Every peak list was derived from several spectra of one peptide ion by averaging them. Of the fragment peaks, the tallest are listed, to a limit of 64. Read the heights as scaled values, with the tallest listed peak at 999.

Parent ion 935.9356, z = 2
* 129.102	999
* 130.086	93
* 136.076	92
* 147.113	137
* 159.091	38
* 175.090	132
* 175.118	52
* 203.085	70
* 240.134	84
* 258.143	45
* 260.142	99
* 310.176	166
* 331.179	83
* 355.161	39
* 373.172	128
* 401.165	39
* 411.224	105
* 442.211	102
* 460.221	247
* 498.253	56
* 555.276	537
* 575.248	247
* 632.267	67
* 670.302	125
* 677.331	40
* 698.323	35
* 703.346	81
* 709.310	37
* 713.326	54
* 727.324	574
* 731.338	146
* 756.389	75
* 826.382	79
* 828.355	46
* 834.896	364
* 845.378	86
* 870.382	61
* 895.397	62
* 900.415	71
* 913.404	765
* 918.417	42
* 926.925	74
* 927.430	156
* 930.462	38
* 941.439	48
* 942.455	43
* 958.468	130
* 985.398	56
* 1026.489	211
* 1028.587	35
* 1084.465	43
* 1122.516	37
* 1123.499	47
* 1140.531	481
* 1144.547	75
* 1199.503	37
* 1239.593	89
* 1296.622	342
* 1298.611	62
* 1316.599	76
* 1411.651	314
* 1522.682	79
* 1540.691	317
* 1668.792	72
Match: AMKEDGVNIWGDGSTYK
Probability correct: 0.99
Calculated monoisotopic mass: 1869.8567 Da
Share of listed intensity explained: 94%
Protein: Argininosuccinate synthase (argG, P0A6E4)
Protein's organism: Escherichia coli
Explained peaks: 129.102 y1-H2O, 913.404 y8, 727.324 y7, 555.276 y5, 1140.531 y10, 834.896 y15(2+), 1296.622 y12, 1540.691 y14, 1411.651 y13, 460.221 b4, 575.248 b5, 1026.489 y9, 310.176 y2, 927.430 p-NH3(2+), 731.338 b7, 147.113 y1, 175.090 a2, 958.468 b9, 373.172 int. KED, 670.302 y6, 411.224 y3, 442.211 b4-H2O, 260.142 int. MK, 130.086 y1-NH3, 136.076 imm. Y, 1239.593 y11, 845.378 b8, 240.134 int. KE-H2O, 331.179 b3, 703.346 a7, 826.382 y15-NH3(2+), 1522.682 y14-H2O, 1316.599 b12, 1144.547 b10, 926.925 p-H2O(2+), 1668.792 y15, 900.415 y16(2+), 203.085 b2, 632.267 b6, 895.397 y8-H2O, 498.253 y4, 713.326 b7-H2O, 941.439 b9-NH3, 1123.499 y10-NH3, 828.355 b8-NH3, 258.143 int. KE, 942.455 b9-NH3 13C, 401.165 int. EDGV, 355.161 int. KED-H2O, 159.091 imm. W, 930.462 a9, 1122.516 y10-H2O, 709.310 y7-H2O

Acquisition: Sample organism: Escherichia coli. Precursors were fragmented using HCD.